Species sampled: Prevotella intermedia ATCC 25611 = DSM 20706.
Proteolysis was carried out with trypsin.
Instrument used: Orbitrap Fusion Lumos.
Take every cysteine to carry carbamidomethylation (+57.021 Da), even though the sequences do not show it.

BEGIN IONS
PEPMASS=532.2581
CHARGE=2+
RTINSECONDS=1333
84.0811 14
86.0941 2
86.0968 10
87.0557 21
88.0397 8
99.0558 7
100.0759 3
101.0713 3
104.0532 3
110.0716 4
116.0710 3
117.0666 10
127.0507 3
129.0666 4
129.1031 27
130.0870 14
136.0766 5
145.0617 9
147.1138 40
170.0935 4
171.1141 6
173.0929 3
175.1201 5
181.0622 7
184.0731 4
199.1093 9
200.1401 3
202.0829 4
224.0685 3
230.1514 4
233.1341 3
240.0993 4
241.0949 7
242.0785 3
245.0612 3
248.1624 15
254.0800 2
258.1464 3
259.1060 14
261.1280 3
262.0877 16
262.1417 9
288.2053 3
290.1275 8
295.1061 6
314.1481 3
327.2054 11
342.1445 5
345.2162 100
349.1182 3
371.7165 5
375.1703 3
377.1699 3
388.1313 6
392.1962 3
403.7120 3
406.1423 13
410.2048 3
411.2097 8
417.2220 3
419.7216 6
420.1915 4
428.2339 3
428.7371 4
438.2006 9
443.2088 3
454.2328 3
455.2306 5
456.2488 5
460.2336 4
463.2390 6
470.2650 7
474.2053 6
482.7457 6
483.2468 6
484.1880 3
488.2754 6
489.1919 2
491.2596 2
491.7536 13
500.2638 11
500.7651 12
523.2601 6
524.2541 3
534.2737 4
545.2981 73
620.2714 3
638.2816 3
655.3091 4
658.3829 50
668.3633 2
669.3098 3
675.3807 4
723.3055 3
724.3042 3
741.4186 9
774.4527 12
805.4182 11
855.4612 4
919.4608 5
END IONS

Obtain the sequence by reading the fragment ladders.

In neutral form, the 2+ precursor at m/z 532.2581 has a mass of 1062.502 Da.

Take water plus a proton (19.018) as the start and read the y series from the C-terminus:
y1 147.1138: +128.0960 = K
y2 248.1624: +101.0486 = T
y3 345.2162: +97.0538 = P
y4 488.2754: +143.0592 = E(+14.02)
y5 545.2981: +57.0227 = G
y6 658.3829: +113.0848 = L/I
y7 805.4182: +147.0353 = M(+15.99)
y8 919.4608: +114.0426 = N
End of the y ladder to MH+: 144.05 = a gap consistent with G + S

For the b series, read from the N-terminus and start from a proton (1.007):
b2 145.0617: +144.0544 = a gap consistent with G + S
b3 259.1060: +114.0443 = N
b4 406.1423: +147.0363 = M(+15.99)

That gives [144.0544]NM[Oxidation]LGE[Methyl]PTK; these steps do not settle the rest. L = Leu or Ile.

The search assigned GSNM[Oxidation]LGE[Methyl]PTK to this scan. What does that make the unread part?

144.0544 Da is GS, whose residues add up to 144.053.
The peptide's calculated mass is 1062.502 Da.

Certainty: strong
Identified fragments: 84.0811 = immonium K-17, 86.0968 = immonium L/I, 87.0557 = immonium N, 104.0532 = immonium M, 117.0666 = a2, 127.0507 = b2-18, 129.1031 = y1-18, 130.0870 = y1-17, 145.0617 = b2, 147.1138 = y1, 171.1141 = internal LG, 184.0731 = internal SN-18, 199.1093 = internal PT, 202.0829 = internal SN, 230.1514 = y2-18, 233.1341 = internal M[Oxidation]L-28, 241.0949 = b3-18, 242.0785 = b3-17, 248.1624 = y2, 259.1060 = b3, 261.1280 = internal M[Oxidation]L, 262.0877 = internal NM[Oxidation], 327.2054 = y3-18, 342.1445 = b4-64, 345.2162 = y3, 349.1182 = internal SNM[Oxidation], 375.1703 = internal NM[Oxidation]L, 388.1313 = b4-18, 406.1423 = b4, 428.2339 = y8-64^2+, 455.2306 = b5-64, 460.2336 = y8^2+, 470.2650 = y4-18, 488.2754 = y4, 500.2638 = prec-64^2+, 500.7651 = prec-64^2+ iso1, 523.2601 = prec-18^2+, 545.2981 = y5, 655.3091 = b7-64, 658.3829 = y6, 741.4186 = y7-64, 805.4182 = y7, 855.4612 = y8-64, 919.4608 = y8